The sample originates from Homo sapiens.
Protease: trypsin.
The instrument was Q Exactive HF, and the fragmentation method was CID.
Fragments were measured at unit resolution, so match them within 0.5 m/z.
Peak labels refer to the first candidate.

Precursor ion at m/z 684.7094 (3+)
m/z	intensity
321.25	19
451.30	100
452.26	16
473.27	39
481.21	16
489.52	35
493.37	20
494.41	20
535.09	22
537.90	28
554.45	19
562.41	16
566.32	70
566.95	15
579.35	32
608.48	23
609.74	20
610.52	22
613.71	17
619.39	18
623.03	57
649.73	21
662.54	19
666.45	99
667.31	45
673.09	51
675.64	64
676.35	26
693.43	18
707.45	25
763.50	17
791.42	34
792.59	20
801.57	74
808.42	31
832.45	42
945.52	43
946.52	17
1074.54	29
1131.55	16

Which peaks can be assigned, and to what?
451.30 is y1 +K[+304.2071], 579.35 is y2 +Q, 693.43 is y3 +N, 808.42 is y4 +D, 489.52 is y6^2+ +GL, 554.45 is y7^2+ +E, 832.45 is b5, 945.52 is b6 +I, 473.27 is b6^2+, 1074.54 is b7 +E, 537.90 is b7^2+, 1131.55 is b8 +G, 566.32 is b8^2+, 623.03 is b9^2+ +L, 801.57 is b12^2+ +DNQ, 562.41 is y2-NH3, 676.35 is y3-NH3, 791.42 is y4-NH3, 613.71 is b9-H2O^2+, 481.21 is y6-NH3^2+ or y6-H2O^2+, 452.26 is y1 iso1, 792.59 is y4-NH3 iso1, 946.52 is b6 iso1

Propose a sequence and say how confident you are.
[+304.2071]-DDPSLIEGLDNQK[+304.2071], confident

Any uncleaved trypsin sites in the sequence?
None present.

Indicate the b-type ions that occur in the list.
b5, b6, b7, b8, b9 and b12.

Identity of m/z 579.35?
The peak at m/z 579.35 is assigned to y2, which represents the last 2 residues (QK), charge 1+.

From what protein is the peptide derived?
E3 ISG15--protein ligase HERC5 (HERC5, Q9UII4), residues 232 to 244.